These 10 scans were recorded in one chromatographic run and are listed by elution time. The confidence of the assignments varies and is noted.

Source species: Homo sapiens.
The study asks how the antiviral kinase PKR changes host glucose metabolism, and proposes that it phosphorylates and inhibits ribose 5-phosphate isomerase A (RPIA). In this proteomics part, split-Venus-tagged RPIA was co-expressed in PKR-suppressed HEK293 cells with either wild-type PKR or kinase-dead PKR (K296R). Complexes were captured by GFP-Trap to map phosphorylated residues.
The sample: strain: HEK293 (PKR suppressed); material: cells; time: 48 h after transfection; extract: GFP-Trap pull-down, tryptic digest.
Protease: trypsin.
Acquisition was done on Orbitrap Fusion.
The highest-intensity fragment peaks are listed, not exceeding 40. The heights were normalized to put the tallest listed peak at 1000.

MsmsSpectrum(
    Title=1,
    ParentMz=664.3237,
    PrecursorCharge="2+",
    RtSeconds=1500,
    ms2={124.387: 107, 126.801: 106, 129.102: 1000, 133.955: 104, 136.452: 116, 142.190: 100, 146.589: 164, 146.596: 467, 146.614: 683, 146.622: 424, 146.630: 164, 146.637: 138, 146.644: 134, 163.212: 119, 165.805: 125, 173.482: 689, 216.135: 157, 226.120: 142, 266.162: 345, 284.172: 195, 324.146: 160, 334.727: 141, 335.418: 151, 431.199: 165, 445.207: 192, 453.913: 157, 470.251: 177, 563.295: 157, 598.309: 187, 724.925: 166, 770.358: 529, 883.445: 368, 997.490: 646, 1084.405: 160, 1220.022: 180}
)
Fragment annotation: 284.17 y2, 470.25 y3, 598.31 y4, 770.36 y6, 883.45 y7, 997.49 y8, 563.30 y9(2+), 445.21 b4, 129.10 y1-H2O, 266.16 y2-H2O
Proposed sequence: DSKNLGDQWHK [near certain]
Molecular formula: C57H86N18O19; Mass error: +0.9 ppm; Matched intensity: 42%; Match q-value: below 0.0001; Order not shown by the fragments: D1-S2, G6-D7, H10-K11

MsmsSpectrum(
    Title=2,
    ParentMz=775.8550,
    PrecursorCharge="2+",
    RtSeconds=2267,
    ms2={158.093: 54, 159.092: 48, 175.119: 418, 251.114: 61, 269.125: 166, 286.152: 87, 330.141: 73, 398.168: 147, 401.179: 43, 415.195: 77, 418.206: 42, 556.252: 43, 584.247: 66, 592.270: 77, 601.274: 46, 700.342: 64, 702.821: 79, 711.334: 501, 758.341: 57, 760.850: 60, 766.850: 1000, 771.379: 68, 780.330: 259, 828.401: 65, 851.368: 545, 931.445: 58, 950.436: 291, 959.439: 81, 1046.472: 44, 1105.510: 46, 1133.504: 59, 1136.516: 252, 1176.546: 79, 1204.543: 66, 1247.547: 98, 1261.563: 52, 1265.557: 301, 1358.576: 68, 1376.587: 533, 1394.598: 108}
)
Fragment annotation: 175.12 y1, 1265.56 y10, 1394.60 y11, 286.15 b2, 1247.55 b10, 1376.59 b11, 158.09 y1-NH3, 401.18 y3-H2O, 269.13 b2-NH3, 1358.58 b11-H2O, 766.85 precursor-H2O(2+), 159.09 Imm-W
Proposed sequence: REKDVGM[+15.9949]WNDER [likely]; or REKDVGM[+15.9949]WDNER [long shot]
The peaks leave doubt about the order of one residue pair.

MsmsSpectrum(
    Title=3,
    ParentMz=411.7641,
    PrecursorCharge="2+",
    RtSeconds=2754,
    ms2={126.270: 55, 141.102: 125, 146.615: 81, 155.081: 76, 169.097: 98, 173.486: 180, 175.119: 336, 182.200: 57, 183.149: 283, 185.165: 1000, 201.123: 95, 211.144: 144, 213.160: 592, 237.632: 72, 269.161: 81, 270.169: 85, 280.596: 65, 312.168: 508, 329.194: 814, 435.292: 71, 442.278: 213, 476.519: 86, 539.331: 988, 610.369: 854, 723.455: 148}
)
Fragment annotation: 175.12 y1, 329.19 y3, 442.28 y4, 539.33 y5, 270.17 y5(2+), 610.37 y6, 723.46 y7, 213.16 b2, 312.17 y3-NH3, 185.17 a2, 141.10 int(AP-CO), 155.08 int(PG), 169.10 int(AP), 183.15 int(PL-CO), 211.14 int(PL)
Proposed sequence: VLAPLPGR [near certain]
Molecular formula: C38H67N11O9; Mass error: +1.6 ppm; Matched intensity: 88%; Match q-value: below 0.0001; Order not shown by the fragments: P6-G7

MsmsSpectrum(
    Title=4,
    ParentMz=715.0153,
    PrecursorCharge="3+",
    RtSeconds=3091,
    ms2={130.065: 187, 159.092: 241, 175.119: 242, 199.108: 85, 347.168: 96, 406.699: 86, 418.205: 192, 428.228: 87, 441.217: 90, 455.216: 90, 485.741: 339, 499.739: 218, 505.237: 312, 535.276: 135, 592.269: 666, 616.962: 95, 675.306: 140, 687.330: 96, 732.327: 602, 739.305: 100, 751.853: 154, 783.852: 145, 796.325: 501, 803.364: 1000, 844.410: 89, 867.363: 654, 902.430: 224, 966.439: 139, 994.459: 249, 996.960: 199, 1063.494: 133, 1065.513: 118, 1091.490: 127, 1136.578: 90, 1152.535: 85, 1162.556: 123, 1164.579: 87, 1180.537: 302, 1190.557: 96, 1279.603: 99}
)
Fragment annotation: 175.12 y1, 535.28 b5, 1164.58 b11, 1279.60 b12
Proposed sequence: GSPHRGSLDRTDASTDLAMR [toss-up]

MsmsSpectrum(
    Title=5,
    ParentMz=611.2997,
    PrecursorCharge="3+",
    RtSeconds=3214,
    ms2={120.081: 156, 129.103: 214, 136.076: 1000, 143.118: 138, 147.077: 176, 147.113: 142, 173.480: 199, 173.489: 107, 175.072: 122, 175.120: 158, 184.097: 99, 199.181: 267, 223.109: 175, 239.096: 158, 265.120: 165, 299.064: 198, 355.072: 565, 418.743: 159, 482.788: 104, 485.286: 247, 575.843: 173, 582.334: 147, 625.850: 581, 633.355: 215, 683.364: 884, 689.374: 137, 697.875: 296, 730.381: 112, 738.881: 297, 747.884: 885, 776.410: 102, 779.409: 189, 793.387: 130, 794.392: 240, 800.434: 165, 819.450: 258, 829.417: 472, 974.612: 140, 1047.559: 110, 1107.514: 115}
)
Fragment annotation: 175.12 y1, 776.41 y6, 829.42 y14(2+), 175.07 b2, 147.08 a2
Proposed sequence: SSIINEHMGSSSRDRR [very likely]
Molecular formula: C71H122N28O27S; Mass error: +1.0 ppm; Matched intensity: 10%; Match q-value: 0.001; Order not shown by the fragments: I3-S10, S11-R15

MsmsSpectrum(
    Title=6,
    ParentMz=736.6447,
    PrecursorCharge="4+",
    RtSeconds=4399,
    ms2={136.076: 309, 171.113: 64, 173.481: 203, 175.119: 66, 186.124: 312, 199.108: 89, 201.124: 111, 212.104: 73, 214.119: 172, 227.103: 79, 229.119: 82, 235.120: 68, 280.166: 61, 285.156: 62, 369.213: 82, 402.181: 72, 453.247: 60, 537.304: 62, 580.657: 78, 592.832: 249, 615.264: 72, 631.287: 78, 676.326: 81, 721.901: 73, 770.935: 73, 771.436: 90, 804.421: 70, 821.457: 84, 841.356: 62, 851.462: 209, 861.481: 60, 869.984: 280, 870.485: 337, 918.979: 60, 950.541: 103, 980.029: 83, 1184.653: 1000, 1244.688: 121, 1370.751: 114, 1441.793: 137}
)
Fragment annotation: 175.12 y1, 950.54 y8, 1184.65 y10, 592.83 y10(2+), 1370.75 y12, 1441.79 y13, 770.94 y14(2+), 821.46 y15(2+), 869.98 y16(2+), 980.03 y18(2+), 214.12 b2, 285.16 b3, 631.29 b6, 453.25 b5-H2O, 186.12 a2, 171.11 int(VA), 199.11 int(PT), 201.12 int(TV), 235.12 int(PH), 369.21 int(PTVA), 402.18 int(C[+57.0215]LQ), 136.08 Imm-Y, 771.44 y14(2+) M+1, 870.49 y16(2+) M+1
Proposed sequence: NVASVC[+57.0215]LQIGYPTVASVPHSIINGYKR [very likely]
Molecular formula: C131H211N37O38S; Mass error: +2.1 ppm; Matched intensity: 74%; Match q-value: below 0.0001; Order not shown by the fragments: N1-V2, S4-C6, L7-I9, G10-Y11, S16-V17, P18-H19, S20-K26

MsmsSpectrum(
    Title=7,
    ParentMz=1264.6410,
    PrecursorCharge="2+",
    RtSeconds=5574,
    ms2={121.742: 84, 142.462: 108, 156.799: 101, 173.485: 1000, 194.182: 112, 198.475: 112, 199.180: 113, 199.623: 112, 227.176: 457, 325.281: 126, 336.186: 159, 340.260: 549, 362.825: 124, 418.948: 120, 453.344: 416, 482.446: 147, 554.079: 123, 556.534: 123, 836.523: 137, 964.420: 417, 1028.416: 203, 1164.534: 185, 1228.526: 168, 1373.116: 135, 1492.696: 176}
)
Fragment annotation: 1028.42 y9, 1228.53 y11, 227.18 b2, 340.26 b3, 453.34 b4, 964.42 y9-CH4SO, 1164.53 y11-CH4SO, 199.18 a2
Proposed sequence: IILILEGGYNLTSISESM[+15.9949]AAC[+57.0215]TR [toss-up]

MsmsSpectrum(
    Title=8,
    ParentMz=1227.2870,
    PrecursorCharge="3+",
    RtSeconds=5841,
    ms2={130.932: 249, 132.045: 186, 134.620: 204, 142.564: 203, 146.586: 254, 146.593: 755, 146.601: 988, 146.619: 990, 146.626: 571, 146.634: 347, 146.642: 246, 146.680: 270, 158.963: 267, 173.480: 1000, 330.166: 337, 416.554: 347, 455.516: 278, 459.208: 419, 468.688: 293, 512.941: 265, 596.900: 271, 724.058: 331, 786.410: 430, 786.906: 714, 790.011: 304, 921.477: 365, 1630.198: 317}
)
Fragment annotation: 921.48 y8, 786.41 y14(2+), 330.17 b3, 459.21 b4, 786.91 y14(2+) M+1
Proposed sequence: [+42.0106]-SSLEISSSC[+57.0215]FSLETKLPLSPPLVEDSAFEPSRK [toss-up]

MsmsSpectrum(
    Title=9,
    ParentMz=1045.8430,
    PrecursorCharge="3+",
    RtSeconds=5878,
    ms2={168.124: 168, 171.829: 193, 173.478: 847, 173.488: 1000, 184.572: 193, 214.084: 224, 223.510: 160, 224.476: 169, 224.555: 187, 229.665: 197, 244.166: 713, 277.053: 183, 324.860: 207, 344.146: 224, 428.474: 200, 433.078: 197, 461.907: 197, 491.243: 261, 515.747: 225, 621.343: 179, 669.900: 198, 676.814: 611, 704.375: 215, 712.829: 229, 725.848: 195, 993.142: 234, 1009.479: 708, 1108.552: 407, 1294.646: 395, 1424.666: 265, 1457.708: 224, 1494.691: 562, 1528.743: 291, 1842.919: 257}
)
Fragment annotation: 244.17 y2, 1294.65 y11, 1457.71 y12, 1528.74 y13, 621.34 b6, 1009.48 b9, 1108.55 b10, 676.81 b12(2+), 1494.69 b14, 344.15 int(VED)
Proposed sequence: ADIIHAC[+57.0215]DIVEDAAIAYGYNNIQM[+15.9949]TLPK [very likely]
Molecular formula: C137H215N35O45S2; Mass error: +0.6 ppm; Matched intensity: 40%; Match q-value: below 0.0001; Order not shown by the fragments: A1-A6, C7-I9, E11-D12, G18-L26, P27-K28

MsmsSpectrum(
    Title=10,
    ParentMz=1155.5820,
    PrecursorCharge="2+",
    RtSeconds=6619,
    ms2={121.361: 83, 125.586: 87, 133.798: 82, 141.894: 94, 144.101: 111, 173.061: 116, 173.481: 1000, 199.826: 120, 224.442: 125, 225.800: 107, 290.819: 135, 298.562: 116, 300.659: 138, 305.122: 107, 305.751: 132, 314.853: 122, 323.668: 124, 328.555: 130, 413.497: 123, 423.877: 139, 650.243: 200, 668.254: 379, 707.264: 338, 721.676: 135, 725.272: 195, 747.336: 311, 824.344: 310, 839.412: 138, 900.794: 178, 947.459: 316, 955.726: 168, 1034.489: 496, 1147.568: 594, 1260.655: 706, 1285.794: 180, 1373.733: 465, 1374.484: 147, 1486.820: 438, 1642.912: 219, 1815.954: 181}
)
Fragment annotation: 747.34 y5, 947.46 y7, 1034.49 y8, 1147.57 y9, 1260.66 y10, 1373.73 y11, 1486.82 y12, 1642.91 y14, 668.25 b6, 725.27 b7, 824.34 b8, 650.24 b6-H2O, 707.26 b7-H2O
Proposed sequence: [-17.0265]-QEPDNTGVLLLLSSIHFQC[+57.0215]R [very likely]
Molecular formula: C101H160N28O32S; Mass error: +0.9 ppm; Matched intensity: 53%; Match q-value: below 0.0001; Order not shown by the fragments: Q1-T6, S14-I15, H16-R20